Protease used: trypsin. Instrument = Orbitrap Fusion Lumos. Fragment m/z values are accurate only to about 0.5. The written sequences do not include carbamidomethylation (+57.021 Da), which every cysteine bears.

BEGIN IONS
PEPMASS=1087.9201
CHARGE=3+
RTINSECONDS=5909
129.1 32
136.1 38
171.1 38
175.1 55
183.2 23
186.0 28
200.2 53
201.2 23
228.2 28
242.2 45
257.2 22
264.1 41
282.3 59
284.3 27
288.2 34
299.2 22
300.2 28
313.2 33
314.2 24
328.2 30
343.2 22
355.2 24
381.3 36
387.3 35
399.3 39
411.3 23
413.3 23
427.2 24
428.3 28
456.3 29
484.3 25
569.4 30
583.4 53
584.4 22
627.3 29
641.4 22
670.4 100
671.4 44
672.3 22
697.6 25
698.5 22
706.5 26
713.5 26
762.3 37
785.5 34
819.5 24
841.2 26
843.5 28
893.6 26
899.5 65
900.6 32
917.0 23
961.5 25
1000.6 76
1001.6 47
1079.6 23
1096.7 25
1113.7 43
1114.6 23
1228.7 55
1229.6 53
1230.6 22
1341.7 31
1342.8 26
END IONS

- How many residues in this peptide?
  Length: 30 residues.

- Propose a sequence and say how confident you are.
  #1 QVDLIIHGGYLGQQPTTVIDLTNDSPVVLR, 99%

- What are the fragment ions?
  175.1 = y1, 288.2 = y2, 387.3 = y3, 583.4 = y5, 670.4 = y6, 785.5 = y7, 899.5 = y8, 1000.6 = y9, 1113.7 = y10, 1228.7 = y11, 1341.7 = y12, 228.2 = b2, 343.2 = b3, 456.3 = b4, 569.4 = b5, 819.5 = b7, 1079.6 = b10-NH3, 200.2 = a2, 428.3 = a4, 136.1 = Y immonium, 584.4 = y5 iso1, 671.4 = y6 iso1, 900.6 = y8 iso1, 1001.6 = y9 iso1, 1114.6 = y10 iso1, 1229.6 = y11 iso1, 1342.8 = y12 iso1

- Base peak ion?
  At m/z 670.4: y6, corresponding to the last 6 residues (SPVVLR), charge 1+.

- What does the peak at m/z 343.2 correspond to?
  The ion b3 accounts for m/z 343.2: the first 3 residues (QVD), charge 1+.

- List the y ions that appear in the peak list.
  y1, y2, y3, y5, y6, y7, y8, y9, y10, y11 and y12.

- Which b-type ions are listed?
  b2, b3, b4, b5 and b7.